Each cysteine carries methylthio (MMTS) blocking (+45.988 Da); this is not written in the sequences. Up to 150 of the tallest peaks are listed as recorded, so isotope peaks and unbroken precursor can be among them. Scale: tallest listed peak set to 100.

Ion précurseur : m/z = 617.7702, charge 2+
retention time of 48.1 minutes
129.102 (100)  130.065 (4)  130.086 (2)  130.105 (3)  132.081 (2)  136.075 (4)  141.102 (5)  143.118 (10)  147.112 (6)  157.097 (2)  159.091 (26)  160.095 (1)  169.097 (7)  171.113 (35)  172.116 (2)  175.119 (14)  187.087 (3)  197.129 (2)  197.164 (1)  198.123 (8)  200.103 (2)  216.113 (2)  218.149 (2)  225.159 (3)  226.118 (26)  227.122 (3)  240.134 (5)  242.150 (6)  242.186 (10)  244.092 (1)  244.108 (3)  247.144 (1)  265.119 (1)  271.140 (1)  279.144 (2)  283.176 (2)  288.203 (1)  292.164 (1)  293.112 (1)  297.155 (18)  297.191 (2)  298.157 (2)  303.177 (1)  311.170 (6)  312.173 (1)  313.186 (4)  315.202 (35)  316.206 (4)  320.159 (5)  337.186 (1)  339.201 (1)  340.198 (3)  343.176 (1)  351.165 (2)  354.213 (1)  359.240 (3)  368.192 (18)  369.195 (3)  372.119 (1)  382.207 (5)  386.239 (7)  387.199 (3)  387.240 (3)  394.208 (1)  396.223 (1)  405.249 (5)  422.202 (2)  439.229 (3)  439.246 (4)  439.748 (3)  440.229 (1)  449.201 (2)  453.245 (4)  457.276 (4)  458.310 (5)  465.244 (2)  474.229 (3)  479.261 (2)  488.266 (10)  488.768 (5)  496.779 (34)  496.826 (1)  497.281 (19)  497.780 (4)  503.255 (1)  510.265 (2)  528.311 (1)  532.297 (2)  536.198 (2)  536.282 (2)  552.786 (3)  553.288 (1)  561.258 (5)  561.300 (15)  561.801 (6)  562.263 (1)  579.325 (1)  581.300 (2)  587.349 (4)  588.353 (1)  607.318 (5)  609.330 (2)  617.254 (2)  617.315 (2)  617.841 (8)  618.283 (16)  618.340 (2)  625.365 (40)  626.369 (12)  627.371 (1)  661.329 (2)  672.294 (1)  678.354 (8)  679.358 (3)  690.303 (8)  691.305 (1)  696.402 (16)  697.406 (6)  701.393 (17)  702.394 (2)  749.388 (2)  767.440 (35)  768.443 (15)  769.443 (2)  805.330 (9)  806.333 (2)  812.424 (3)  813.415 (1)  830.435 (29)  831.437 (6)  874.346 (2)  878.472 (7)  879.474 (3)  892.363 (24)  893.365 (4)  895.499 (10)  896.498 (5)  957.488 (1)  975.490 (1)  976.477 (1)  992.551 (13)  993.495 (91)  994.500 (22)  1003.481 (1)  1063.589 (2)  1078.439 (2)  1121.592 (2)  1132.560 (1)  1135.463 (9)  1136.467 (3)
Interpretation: VGWSDESSPDR (confidence 99%)
Mods: none
Chemical formula: C51H75N15O21
Theoretical neutral mass: 1233.5262 Da
Mass error: -0.3 ppm
Bond coverage: 9 of 10
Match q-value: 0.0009
From protein: Uncharacterized protein (AXG93_399s1250, A0A176WL04)
Protein's organism: Marchantia polymorpha
Order not shown by the fragments: P9-D10
Fragment matches:
a2 129.102
a2 isotope 130.105
b2 157.097
imm. W 159.091
imm. W isotope 160.095
y1 175.119
b3 343.176
y3 387.199
y4 474.229
y5 561.258
y5 isotope 562.263
y6-H2O 672.294
y6 690.303
y6 isotope 691.305
y7 805.330
y7 isotope 806.333
y8-H2O 874.346
y8 892.363
y8 isotope 893.365
y9 1078.439
y10 1135.463
y10 isotope 1136.467

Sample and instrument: The origin of the sample is Marchantia polymorpha. Protein digestion was performed with trypsin. MS/MS on Orbitrap Exploris 480, fragmentation by HCD.